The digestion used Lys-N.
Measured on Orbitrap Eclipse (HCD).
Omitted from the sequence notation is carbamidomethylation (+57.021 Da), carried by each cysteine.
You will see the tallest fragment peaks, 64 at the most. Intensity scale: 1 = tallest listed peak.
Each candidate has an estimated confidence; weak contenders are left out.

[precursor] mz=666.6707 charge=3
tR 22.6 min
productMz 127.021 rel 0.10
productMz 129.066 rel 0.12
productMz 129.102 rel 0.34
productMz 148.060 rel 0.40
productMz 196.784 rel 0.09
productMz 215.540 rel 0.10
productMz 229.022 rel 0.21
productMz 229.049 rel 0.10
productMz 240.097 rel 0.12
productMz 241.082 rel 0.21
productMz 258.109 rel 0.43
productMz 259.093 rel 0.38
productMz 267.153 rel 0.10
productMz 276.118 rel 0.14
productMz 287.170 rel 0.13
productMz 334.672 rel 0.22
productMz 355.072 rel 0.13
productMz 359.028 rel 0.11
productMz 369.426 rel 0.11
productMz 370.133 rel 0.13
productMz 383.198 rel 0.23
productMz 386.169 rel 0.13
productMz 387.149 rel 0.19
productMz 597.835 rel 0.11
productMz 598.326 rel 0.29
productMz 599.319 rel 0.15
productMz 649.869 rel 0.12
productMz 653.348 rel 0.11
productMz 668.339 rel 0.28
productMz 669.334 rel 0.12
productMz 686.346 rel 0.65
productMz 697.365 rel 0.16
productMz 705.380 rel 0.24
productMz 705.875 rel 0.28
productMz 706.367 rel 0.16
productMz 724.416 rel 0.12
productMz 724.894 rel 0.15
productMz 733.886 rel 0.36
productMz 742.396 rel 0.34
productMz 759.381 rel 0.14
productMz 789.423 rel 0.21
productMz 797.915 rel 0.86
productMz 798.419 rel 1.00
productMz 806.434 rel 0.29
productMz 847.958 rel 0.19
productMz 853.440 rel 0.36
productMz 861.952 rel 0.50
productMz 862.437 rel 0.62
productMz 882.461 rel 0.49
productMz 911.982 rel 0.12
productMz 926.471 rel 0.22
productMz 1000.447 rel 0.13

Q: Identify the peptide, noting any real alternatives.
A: KGTPSQSPVVGRSQGQQQE (confident, 99%)

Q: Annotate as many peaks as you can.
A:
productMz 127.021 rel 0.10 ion n/a
productMz 129.066 rel 0.12 ion n/a
productMz 129.102 rel 0.34 ion n/a
productMz 148.060 rel 0.40 ion y1+
productMz 196.784 rel 0.09 ion n/a
productMz 215.540 rel 0.10 ion n/a
productMz 229.022 rel 0.21 ion n/a
productMz 229.049 rel 0.10 ion n/a
productMz 240.097 rel 0.12 ion n/a
productMz 241.082 rel 0.21 ion n/a
productMz 258.109 rel 0.43 ion y2-H2O+
productMz 259.093 rel 0.38 ion y2-NH3+
productMz 267.153 rel 0.10 ion n/a
productMz 276.118 rel 0.14 ion y2+
productMz 287.170 rel 0.13 ion b3+
productMz 334.672 rel 0.22 ion b7-H2O++
productMz 355.072 rel 0.13 ion n/a
productMz 359.028 rel 0.11 ion n/a
productMz 369.426 rel 0.11 ion n/a
productMz 370.133 rel 0.13 ion n/a
productMz 383.198 rel 0.23 ion b8-H2O++
productMz 386.169 rel 0.13 ion y3-H2O+
productMz 387.149 rel 0.19 ion y3-NH3+
productMz 597.835 rel 0.11 ion b12++
productMz 598.326 rel 0.29 ion n/a
productMz 599.319 rel 0.15 ion b6+
productMz 649.869 rel 0.12 ion n/a
productMz 653.348 rel 0.11 ion n/a
productMz 668.339 rel 0.28 ion b7-H2O+
productMz 669.334 rel 0.12 ion n/a
productMz 686.346 rel 0.65 ion b7+
productMz 697.365 rel 0.16 ion n/a
productMz 705.380 rel 0.24 ion b14++
productMz 705.875 rel 0.28 ion n/a
productMz 706.367 rel 0.16 ion n/a
productMz 724.416 rel 0.12 ion n/a
productMz 724.894 rel 0.15 ion b15-H2O++
productMz 733.886 rel 0.36 ion b15++
productMz 742.396 rel 0.34 ion n/a
productMz 759.381 rel 0.14 ion n/a
productMz 789.423 rel 0.21 ion n/a
productMz 797.915 rel 0.86 ion b16++
productMz 798.419 rel 1.00 ion b16++ isotope
productMz 806.434 rel 0.29 ion n/a
productMz 847.958 rel 0.19 ion n/a
productMz 853.440 rel 0.36 ion b17-NH3++
productMz 861.952 rel 0.50 ion b17++
productMz 862.437 rel 0.62 ion n/a
productMz 882.461 rel 0.49 ion b9+
productMz 911.982 rel 0.12 ion n/a
productMz 926.471 rel 0.22 ion n/a
productMz 1000.447 rel 0.13 ion y9-NH3+